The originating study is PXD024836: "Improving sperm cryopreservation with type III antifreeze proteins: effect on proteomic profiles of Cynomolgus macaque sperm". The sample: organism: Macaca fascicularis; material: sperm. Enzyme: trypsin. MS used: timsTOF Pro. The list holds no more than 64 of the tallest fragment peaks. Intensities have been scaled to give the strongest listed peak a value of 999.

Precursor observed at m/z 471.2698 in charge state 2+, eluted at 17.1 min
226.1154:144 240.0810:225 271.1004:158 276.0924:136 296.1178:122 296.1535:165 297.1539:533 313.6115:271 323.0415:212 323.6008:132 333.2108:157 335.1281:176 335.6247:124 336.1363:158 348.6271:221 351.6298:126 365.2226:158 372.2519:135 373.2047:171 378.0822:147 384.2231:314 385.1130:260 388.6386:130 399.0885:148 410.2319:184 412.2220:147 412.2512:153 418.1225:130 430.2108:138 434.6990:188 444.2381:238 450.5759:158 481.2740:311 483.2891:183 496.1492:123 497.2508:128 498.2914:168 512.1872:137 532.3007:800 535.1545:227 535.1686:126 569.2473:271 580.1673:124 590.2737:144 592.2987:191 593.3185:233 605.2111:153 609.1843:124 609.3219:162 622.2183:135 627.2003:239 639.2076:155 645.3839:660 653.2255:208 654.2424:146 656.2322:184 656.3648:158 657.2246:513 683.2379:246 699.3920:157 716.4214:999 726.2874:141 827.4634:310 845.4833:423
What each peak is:
- y3, 333.2108
- y5, 532.3007
- y6, 645.3839
- y7, 716.4214
- b2, 226.1154
- b3, 297.1539
- b4, 410.2319
- b5, 481.2740
- b6, 609.3219
- y4-NH3, 444.2381
- y7-NH3, 699.3920
- y8-NH3, 827.4634
- b6-NH3, 592.2987
- IAQV internal, 412.2512
Candidate peptides:
* PQAIAQVSK (confidence 98%)
Mods: none
Calculated mass: 940.5342 Da
Precursor error: -9.7 ppm
Intensity explained: 35%
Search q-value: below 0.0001
Peptide ends: one end was not made by the enzyme
Order taken from the database: P1-Q2, V7-K9